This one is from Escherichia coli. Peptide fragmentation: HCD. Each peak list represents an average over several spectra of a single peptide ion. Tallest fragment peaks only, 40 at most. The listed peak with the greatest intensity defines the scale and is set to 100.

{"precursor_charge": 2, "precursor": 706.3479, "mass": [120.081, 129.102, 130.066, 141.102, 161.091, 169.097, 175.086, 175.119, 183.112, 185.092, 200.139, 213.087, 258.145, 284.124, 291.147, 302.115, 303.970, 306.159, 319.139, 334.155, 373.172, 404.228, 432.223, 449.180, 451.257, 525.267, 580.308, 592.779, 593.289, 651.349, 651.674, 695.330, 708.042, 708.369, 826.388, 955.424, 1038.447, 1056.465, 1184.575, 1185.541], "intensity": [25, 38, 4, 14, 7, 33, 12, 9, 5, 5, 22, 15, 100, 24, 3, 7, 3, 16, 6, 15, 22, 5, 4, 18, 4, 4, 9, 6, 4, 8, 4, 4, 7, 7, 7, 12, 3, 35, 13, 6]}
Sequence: NLKTEMDEYIR
Reliability: 99%
Elemental formula: C60H98N16O21S
Backbone bonds with an ion: 8 of 10
Residues whose order the peaks leave open: N1-L2, Y9-I10
Fragment assignments: y1 175.119; y3 451.257; y4 580.308; y5 695.330; y6 826.388; y7 955.424; y8 1056.465; y9 1184.575; y9 2+ 592.779; y8-H2O 1038.447; a2 200.139; y9 2+ M+1 593.289